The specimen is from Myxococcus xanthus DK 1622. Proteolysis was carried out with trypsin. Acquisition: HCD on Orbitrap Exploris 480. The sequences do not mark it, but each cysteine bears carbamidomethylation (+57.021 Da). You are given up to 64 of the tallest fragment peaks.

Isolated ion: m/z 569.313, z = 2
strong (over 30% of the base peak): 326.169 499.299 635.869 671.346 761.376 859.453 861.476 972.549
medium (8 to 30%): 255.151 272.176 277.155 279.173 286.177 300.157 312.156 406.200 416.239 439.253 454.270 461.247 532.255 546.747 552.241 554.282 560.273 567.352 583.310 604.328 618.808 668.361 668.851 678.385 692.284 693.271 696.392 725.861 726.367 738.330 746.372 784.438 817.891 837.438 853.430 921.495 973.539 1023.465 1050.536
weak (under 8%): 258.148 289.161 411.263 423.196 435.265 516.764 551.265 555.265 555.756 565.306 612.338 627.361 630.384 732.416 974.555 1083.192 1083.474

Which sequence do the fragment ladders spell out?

A precursor at m/z 569.313 with charge 2+ means a neutral mass of 1136.611 Da.

y series, read from the C-terminus, beginning at water plus a proton (19.018):
y2 279.173: +260.155 = tentatively F + L/I, order unknown
y 604.328: +325.155 = an unassigned stretch
y 732.416: +128.088 = K
y 861.476: +129.060 = E
y 974.555: +113.079 = L/I
From the end of the y ladder to the whole peptide (MH+): 163.06 = Y

From a start of one proton (1.007), the b ions read from the N-terminal end:
b2 277.155: +276.148 = tentatively L/I + Y, order unknown
b3 406.200: +129.045 = E
b 746.372: +340.172 = an unassigned stretch
b 859.453: +113.081 = L/I
b 972.549: +113.096 = L/I
Between the last b ion and the whole peptide (MH+ - H2O): 147.06 = F

Across the two ladders, b 746.372 to the complement of y 604.328: 212.07 = tentatively D + P, order unknown

The steps fix YLEK[212.07 Da]LLF, where a mass stands for residues that they leave open. Read L as L or I.

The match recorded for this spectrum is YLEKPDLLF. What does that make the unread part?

Gap 212.07 -> PD (212.080)
Its calculated mass is 1136.612 Da, and the precursor gives 1136.611.

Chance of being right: 99%
Assigned peaks: 277.155 is b2, 279.173 is y2, 326.169 is internal PDL, 406.200 is b3, 439.253 is internal PDLL, 604.328 is y5, 732.416 is y6, 746.372 is b6, 859.453 is b7, 861.476 is y7, 972.549 is b8, 974.555 is y8